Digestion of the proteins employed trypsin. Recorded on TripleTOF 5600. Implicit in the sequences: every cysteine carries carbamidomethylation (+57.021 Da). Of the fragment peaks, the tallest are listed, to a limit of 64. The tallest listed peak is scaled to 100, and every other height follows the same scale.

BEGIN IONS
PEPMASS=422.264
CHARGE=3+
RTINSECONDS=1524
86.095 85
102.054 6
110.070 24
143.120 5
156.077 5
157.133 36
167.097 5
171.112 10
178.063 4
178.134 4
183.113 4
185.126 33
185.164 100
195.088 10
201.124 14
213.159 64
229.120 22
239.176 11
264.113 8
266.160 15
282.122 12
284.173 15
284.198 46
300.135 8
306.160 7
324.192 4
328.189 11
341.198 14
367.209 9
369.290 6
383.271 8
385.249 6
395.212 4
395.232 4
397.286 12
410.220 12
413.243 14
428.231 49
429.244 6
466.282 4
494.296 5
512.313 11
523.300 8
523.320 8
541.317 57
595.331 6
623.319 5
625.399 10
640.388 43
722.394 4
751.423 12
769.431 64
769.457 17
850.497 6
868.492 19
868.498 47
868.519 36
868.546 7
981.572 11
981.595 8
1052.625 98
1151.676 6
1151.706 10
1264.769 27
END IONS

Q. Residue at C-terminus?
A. Lysine [K].

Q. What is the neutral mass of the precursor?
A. Evaluating 3 × (m/z − 1.00728) gives 1263.770 Da.

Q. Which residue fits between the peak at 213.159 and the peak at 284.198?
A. They sit 71.039 apart, and that matches alanine (A) (residue mass 71.037).

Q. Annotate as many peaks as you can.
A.
86.10 imm L/I
102.05 imm E
110.07 imm H
143.12 int(VA-CO)
167.10 int(GH-CO)
171.11 int(VA)
183.11 int(LS-H2O)
185.16 a2
195.09 int(GH)
201.12 int(LS)
213.16 b2
229.12 int(VE)
264.11 int(SGH-H2O)
266.16 y2-H2O
282.12 int(SGH)
284.17 y2
284.20 b3
328.19 int(VEV)
341.20 y3
369.29 a4
383.27 int(VALV)
395.21 int(LSGH)
397.29 b4
410.22 y4-H2O
413.24 int(ALVE)
428.23 y4
429.24 int(EVLS)
523.30 y5-H2O
541.32 y5
625.40 b6
640.39 y6
751.42 y7-H2O
769.43 y7
850.50 y8-H2O
868.49 y8
981.57 y9
981.60 b10
1052.63 y10
1151.68 y11
1264.77 prec

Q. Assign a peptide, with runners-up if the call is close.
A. LVALVEVLSGHK
Probability: 0.99

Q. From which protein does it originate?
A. Filamin-A (MS3_00852, A0A094ZFZ8), residues 70 to 81; number of other genes with the same peptide: 1.

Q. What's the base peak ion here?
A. What appears at m/z 185.164 is a2, namely the first 2 residues (LV), charge 1+, minus CO.

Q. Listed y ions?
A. y2, y3, y4, y5, y6, y7, y8, y9, y10 and y11.